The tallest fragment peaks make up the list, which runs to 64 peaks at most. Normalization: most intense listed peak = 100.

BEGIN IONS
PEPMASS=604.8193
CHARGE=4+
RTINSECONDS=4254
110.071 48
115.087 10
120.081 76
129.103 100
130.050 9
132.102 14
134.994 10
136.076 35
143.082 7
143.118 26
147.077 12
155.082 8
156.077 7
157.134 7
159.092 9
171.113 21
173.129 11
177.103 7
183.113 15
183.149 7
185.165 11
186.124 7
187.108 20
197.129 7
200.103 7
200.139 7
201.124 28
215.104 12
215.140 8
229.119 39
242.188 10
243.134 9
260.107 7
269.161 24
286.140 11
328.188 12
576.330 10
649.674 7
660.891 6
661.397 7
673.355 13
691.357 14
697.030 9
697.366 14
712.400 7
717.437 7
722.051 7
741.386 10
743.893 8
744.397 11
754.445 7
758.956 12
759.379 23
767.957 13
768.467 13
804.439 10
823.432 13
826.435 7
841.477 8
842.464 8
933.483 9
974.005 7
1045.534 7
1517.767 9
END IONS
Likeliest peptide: LDVAAGMIKPGVTTEEIDHAVHL
Estimated confidence: 99%
PTMs: none | Formula: C106H174N28O34S | Precursor mass error: +0.5 ppm | Intensity explained: 35% | Cleavages seen: 12 of 22 | Organism: Homo sapiens | Precursor neutral mass: 2415.248 Da | Residues whose order the peaks leave open: L1-D2, G6-I8, P10-E15, H19-V21
Marked peaks: 110.071 immonium H; 132.102 y1; 200.103 int(AAG); 201.124 a2; 229.119 b2; 260.107 int(AGM); 269.161 y2; 286.140 int(DVA); 328.188 b3; 576.330 y5; 649.674 y18+++; 673.355 y19+++; 691.357 y6; 697.030 y20+++; 697.366 y20+++ M+1; 759.379 y14++; 804.439 y7; 823.432 y15++; 933.483 y8; 974.005 y18++; 1517.767 y14

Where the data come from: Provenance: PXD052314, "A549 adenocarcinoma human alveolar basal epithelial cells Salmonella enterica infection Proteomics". Species listed for the study: Escherichia coli and Homo sapiens. Protease digestion: not performed. The instrument was Orbitrap Exploris 480, and the fragmentation method was HCD.